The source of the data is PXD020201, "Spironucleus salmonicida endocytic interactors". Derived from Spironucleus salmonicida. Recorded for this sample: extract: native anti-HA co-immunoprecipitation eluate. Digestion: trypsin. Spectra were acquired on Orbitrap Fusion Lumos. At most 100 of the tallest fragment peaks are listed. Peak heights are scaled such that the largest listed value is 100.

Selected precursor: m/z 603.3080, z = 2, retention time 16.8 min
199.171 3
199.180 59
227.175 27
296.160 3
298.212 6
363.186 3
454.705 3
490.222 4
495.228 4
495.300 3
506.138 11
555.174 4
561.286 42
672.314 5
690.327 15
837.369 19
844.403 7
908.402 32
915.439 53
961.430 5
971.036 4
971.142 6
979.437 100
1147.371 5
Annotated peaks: 363.186: y3 +SEK | 561.286: y5 +PT | 690.327: y6 +E | 837.369: y7 +M[Oxidation] | 908.402: y8 +A | 454.705: y8++ | 979.437: y9 +A | 490.222: y9++ | 227.175: b2 +II | 298.212: b3 +A | 672.314: y6-H2O | 844.403: y8-CH4SO | 915.439: y9-CH4SO | 961.430: y9-H2O | 199.180: a2
Assignment: IIAAM[Oxidation]EPTSEK
Conf.: 0.99
Competing matches: none in contention
PTMs: oxidation on M5
Formula: C51H88N12O19S
Calculated monoisotopic mass: 1204.6009 Da
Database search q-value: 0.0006